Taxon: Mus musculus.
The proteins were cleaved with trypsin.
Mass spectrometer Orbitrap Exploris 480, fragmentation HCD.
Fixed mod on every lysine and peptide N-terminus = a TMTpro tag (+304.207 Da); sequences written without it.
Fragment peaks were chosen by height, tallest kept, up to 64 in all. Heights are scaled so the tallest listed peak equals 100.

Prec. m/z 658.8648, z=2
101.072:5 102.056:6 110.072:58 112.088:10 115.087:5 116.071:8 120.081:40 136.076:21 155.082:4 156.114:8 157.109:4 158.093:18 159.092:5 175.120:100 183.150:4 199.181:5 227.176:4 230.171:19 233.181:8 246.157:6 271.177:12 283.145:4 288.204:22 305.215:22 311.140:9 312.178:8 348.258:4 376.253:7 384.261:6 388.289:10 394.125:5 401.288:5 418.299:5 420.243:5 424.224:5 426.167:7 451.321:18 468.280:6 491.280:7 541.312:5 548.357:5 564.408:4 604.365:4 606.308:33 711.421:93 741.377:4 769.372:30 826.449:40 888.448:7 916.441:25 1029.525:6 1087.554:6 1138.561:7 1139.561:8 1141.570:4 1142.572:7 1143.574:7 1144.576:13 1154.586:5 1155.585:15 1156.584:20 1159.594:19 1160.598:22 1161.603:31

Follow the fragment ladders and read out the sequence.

For precursor m/z 658.8648 and charge 2+: neutral mass 1315.715 Da.

y ladder, read from the C-terminal end, beginning with water plus a proton (19.018):
y1 175.120: +156.102 = R
y2 288.204: +113.084 = L/I
y3 401.288: +113.084 = L/I
y4 548.357: +147.069 = F
y5 711.421: +163.064 = Y
y6 826.449: +115.028 = D
The last y ion falls 490.27 short of MH+, which corresponds to a gap that may be W, or A + D, or E + G, after taking off the terminal +304.21 (this step gives no order)

Beginning at a proton (1.007), read the b ions from the N-terminus:
b1 376.253: +375.246 = A with the terminal +304.21
b2 491.280: +115.027 = D
b3 606.308: +115.028 = D
b4 769.372: +163.064 = Y
b5 916.441: +147.069 = F
b6 1029.525: +113.084 = L/I
Delta (MH+ - H2O - last b): 269.19 = a gap that may be L/I + R (this step gives no order)

This spectrum was matched to ADDYFLLR, which has a computed mass of 1315.710 Da. The ladders do not distinguish L from I.

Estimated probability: 0.99
Ions assigned:
175.120	y_1
288.204	y_2
401.288	y_3
548.357	y_4
711.421	y_5
826.449	y_6
376.253	b_1
491.280	b_2
606.308	b_3
769.372	b_4
916.441	b_5
1029.525	b_6
157.109	y_1-18
158.093	y_1-17
271.177	y_2-17
384.261	y_3-17
348.258	a_1
741.377	a_4
888.448	a_5
199.181	int(LL-28)
227.176	int(LL)
283.145	int(YF-28)
311.140	int(YF)
394.125	int(DDY)
424.224	int(YFL)
426.167	int(DYF)
112.088	imm R-17
120.081	imm F
136.076	imm Y
305.215	whole tag